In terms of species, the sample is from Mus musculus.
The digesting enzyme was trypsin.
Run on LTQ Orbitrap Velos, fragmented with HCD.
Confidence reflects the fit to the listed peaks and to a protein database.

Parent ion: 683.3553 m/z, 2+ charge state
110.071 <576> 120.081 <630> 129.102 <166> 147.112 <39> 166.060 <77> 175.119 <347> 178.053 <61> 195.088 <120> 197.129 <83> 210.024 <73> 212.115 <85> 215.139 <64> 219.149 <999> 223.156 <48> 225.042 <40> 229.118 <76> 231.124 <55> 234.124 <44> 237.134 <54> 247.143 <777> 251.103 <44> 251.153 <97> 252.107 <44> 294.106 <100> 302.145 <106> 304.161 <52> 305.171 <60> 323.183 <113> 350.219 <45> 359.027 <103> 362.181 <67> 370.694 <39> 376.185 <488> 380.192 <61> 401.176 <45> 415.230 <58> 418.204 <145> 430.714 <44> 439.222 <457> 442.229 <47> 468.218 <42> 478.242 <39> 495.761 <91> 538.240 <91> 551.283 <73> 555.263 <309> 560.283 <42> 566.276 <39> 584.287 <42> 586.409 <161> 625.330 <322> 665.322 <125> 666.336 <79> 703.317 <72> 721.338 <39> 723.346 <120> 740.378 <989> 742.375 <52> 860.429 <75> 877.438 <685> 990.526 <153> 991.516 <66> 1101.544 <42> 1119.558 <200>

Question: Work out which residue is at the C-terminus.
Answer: Arginine [R].

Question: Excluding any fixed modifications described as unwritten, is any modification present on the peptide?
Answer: No.

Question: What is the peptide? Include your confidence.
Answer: FVEIHGKHNER
Estimated confidence: 99%

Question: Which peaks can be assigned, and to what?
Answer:
110.071	Imm-H
120.081	Imm-F
175.119	y1
195.088	internal-HG
219.149	a2
229.118	internal-VE
247.143	b2
252.107	internal-HN
304.161	y2
323.183	internal-HGK
362.181	y6-NH3 2+
370.694	y6 2+
376.185	b3
380.192	internal-EIH
401.176	y3-NH3
418.204	y3
439.222	y7 2+
495.761	y8 2+
538.240	y4-NH3
551.283	y9-H2O 2+
555.263	y4
560.283	y9 2+
666.336	y5-NH3
723.346	y6-NH3
740.378	y6
877.438	y7
990.526	y8
1101.544	y9-H2O
1119.558	y9

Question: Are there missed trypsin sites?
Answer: The sequence shows 1: after K7.

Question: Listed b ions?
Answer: b2 and b3.

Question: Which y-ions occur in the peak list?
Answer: y1, y2, y3, y4, y6, y7, y8 and y9.